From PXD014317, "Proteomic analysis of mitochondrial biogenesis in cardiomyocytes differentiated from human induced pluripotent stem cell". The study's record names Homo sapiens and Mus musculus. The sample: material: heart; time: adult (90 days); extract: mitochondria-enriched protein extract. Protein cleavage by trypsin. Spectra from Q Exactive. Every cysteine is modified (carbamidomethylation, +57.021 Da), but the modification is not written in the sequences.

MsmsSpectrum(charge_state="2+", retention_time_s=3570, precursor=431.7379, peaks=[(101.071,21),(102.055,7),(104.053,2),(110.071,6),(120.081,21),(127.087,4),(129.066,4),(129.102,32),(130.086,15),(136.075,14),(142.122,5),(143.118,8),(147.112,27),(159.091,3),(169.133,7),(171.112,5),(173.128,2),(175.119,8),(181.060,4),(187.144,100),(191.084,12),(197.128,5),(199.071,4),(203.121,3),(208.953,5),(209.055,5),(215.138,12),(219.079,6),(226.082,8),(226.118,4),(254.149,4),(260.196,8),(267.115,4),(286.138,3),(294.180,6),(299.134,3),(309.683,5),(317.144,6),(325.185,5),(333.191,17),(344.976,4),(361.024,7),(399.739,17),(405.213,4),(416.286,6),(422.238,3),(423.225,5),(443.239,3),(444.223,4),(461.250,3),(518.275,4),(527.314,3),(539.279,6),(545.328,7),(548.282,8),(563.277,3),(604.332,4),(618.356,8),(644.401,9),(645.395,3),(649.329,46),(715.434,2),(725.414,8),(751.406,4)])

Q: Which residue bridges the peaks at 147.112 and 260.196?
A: Observed 113.084, residue mass 113.084, matched to leucine or isoleucine (L/I).

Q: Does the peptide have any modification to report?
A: Yes. To report: oxidation on M1.

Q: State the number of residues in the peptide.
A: Length: 8 residues.

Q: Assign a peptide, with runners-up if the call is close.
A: M(+15.99)AVEGVLK
ID confidence: 99%
Competing matches: none close

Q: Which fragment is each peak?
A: 129.10 = y1-H2O; 147.11 = y1; 399.74 = p-CH4SO++; 130.09 = y1-NH3; 191.08 = a2; 644.40 = y6; 260.20 = y2; 545.33 = y5; 102.06 = Imm-E; 219.08 = b2; 539.28 = b6-CH4SO; 416.29 = y4; 423.23 = p-NH3++; 254.15 = b3-CH4SO; 527.31 = y5-H2O; 104.05 = Imm-M; 715.43 = y7

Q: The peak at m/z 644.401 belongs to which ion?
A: m/z 644.401 is identified as y6, representing the last 6 residues (VEGVLK), charge 1+.

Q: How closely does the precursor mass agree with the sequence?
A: Calculated m/z 431.7388 implies an error of -2.0 ppm.